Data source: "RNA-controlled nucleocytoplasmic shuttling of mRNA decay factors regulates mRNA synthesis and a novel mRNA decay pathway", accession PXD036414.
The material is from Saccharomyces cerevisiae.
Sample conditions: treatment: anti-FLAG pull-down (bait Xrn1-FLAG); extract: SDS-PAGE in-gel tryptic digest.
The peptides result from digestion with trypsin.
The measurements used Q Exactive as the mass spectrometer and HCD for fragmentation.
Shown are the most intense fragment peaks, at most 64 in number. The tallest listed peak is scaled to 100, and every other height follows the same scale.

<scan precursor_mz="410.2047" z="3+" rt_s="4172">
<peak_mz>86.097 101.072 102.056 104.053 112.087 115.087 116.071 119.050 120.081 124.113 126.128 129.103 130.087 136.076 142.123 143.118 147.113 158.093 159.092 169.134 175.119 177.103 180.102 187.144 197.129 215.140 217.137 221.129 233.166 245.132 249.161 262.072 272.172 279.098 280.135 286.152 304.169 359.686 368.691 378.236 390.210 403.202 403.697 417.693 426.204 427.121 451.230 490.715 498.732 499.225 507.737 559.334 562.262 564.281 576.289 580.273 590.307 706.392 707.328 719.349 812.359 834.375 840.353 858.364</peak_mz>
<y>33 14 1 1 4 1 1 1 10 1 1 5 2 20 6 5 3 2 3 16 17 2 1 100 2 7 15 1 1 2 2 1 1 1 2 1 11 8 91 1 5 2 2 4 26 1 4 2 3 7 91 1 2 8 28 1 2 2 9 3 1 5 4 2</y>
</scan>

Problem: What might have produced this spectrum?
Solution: TIYN(+0.98)ERFER
Estimated probability: 99%

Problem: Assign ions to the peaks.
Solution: {"imm. L/I": 86.097, "imm. E": 102.056, "imm. R-NH3": 112.087, "imm. F": 120.081, "imm. Y": 136.076, "y1-NH3": 158.093, "y1": 175.119, "a2": 187.144, "b2-H2O": 197.129, "b2": 215.140, "int(YN(+0.98))": 279.098, "y2-H2O": 286.152, "y4²⁺": 304.169, "y5-H2O²⁺": 359.686, "y5²⁺": 368.691, "y6-NH3²⁺": 417.693, "y6²⁺": 426.204, "y3": 451.230, "y7-H2O²⁺": 498.732, "y7-NH3²⁺": 499.225, "y7²⁺": 507.737, "int(ERFE)": 562.262, "y8²⁺": 564.281, "y4-NH3": 590.307, "y5-NH3": 719.349, "y6-NH3": 834.375}